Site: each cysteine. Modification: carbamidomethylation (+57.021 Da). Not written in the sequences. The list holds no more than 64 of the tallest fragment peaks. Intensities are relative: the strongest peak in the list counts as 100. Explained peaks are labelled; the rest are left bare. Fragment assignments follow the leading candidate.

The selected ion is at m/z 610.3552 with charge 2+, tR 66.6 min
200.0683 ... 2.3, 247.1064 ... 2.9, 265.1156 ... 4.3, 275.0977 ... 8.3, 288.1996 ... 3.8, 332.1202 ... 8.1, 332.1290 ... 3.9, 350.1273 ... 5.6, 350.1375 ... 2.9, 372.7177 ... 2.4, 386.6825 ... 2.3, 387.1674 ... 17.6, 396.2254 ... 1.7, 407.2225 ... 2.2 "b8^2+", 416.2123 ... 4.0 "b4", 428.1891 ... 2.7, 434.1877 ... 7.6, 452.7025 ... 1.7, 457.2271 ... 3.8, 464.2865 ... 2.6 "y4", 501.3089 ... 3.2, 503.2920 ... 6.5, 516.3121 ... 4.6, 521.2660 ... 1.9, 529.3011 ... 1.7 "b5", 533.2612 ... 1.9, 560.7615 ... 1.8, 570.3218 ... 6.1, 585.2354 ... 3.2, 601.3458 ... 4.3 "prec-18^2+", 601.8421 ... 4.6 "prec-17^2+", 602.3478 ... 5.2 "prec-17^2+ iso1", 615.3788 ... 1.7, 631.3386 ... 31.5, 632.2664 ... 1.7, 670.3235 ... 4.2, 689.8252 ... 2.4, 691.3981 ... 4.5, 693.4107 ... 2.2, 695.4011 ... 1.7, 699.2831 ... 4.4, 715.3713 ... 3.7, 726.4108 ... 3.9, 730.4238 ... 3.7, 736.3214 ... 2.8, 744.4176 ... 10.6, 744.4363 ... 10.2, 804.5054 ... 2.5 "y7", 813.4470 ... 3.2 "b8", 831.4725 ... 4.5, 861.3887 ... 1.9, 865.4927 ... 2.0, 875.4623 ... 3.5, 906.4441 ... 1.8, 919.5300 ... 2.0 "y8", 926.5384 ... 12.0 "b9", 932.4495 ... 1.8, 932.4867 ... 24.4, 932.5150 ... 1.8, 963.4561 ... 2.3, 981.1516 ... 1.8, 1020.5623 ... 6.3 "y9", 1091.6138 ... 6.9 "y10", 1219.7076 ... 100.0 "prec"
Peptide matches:
#1 KATDLINGLFK: fairly confident, 90%
Calculated monoisotopic mass: 1218.6972 Da
Precursor error: -1.1 ppm
Share of listed intensity explained: 39%
Bond coverage: 8 of 10
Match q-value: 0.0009
Organism: Flavobacterium johnsoniae
Order not shown by the fragments: I6-N7, F10-K11
Likely also present: HNFGENVSLTGVAGGTIR/3 at m/z 610.31, with y5 = 503.2920, b6 = 699.2831, y8 = 730.4238, y9 = 831.4725

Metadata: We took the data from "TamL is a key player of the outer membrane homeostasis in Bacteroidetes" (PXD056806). Sample origin: Flavobacterium johnsoniae. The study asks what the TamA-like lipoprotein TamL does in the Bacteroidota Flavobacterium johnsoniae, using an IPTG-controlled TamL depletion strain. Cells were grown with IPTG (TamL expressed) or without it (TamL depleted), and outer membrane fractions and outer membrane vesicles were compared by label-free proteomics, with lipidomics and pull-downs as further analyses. Sample details: medium: CYE medium. The digestion used trypsin. Instrument: timsTOF Pro.